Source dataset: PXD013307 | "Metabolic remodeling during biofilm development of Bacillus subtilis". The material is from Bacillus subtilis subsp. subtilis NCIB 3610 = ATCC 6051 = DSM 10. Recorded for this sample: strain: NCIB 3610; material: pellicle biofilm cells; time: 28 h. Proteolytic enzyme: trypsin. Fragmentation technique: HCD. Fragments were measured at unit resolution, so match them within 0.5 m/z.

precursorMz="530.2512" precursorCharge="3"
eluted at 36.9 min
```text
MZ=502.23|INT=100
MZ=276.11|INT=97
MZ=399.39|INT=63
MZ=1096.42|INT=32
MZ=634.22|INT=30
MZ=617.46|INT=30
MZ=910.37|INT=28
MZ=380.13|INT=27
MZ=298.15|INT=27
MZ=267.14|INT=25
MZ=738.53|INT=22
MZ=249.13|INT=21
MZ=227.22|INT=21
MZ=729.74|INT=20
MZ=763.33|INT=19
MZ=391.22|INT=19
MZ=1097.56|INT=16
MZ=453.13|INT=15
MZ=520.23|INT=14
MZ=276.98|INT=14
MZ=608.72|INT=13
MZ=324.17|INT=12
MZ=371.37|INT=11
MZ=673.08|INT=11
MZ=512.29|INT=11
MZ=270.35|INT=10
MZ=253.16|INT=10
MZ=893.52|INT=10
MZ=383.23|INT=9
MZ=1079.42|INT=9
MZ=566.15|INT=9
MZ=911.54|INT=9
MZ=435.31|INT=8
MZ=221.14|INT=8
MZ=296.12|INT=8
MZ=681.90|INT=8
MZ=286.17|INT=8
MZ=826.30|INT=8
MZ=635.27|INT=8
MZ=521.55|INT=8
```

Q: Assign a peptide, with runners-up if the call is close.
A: ILEHWFENEDTR (very high, 99%)

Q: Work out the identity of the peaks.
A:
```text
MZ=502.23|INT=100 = y4-H2O
MZ=276.11|INT=97 = y2
MZ=399.39|INT=63 = none
MZ=1096.42|INT=32 = y8
MZ=634.22|INT=30 = y5
MZ=617.46|INT=30 = y9++
MZ=910.37|INT=28 = y7
MZ=380.13|INT=27 = none
MZ=298.15|INT=27 = none
MZ=267.14|INT=25 = none
MZ=738.53|INT=22 = y11++
MZ=249.13|INT=21 = none
MZ=227.22|INT=21 = b2
MZ=729.74|INT=20 = none
MZ=763.33|INT=19 = y6
MZ=391.22|INT=19 = y3
MZ=1097.56|INT=16 = y8 13C
MZ=453.13|INT=15 = none
MZ=520.23|INT=14 = y4
MZ=276.98|INT=14 = none
MZ=608.72|INT=13 = none
MZ=324.17|INT=12 = none
MZ=371.37|INT=11 = none
MZ=673.08|INT=11 = none
MZ=512.29|INT=11 = none
MZ=270.35|INT=10 = none
MZ=253.16|INT=10 = none
MZ=893.52|INT=10 = none
MZ=383.23|INT=9 = none
MZ=1079.42|INT=9 = y8-NH3
MZ=566.15|INT=9 = none
MZ=911.54|INT=9 = y7 13C
MZ=435.31|INT=8 = none
MZ=221.14|INT=8 = none
MZ=296.12|INT=8 = none
MZ=681.90|INT=8 = y10++
MZ=286.17|INT=8 = none
MZ=826.30|INT=8 = b6
MZ=635.27|INT=8 = y5 13C
MZ=521.55|INT=8 = none
```